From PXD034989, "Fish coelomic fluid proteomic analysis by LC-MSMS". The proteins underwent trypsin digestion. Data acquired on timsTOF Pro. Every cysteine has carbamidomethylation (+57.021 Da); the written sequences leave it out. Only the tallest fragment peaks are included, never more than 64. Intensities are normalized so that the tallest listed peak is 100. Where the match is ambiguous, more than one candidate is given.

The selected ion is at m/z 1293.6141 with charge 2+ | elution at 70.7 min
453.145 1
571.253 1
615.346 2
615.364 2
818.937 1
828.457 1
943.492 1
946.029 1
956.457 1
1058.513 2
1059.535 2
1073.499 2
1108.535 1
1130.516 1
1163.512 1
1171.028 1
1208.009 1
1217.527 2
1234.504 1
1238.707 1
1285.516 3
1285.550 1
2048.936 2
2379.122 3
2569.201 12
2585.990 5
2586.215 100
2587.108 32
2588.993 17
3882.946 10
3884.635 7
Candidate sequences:
1. IEQAQSWMENPTIDDGGVGQAAIR: fairly confident, 90%
Mass error: -1.7 ppm | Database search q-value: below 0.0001 | Neutral mass: 2585.214 Da
Annotation: y6 = 615.36 | y9 = 828.46 | y10 = 943.49 | y18-H2O²⁺ = 956.46 | y11 = 1058.51 | y21²⁺ = 1108.54 | b10 = 1217.53 | parent = 2586.22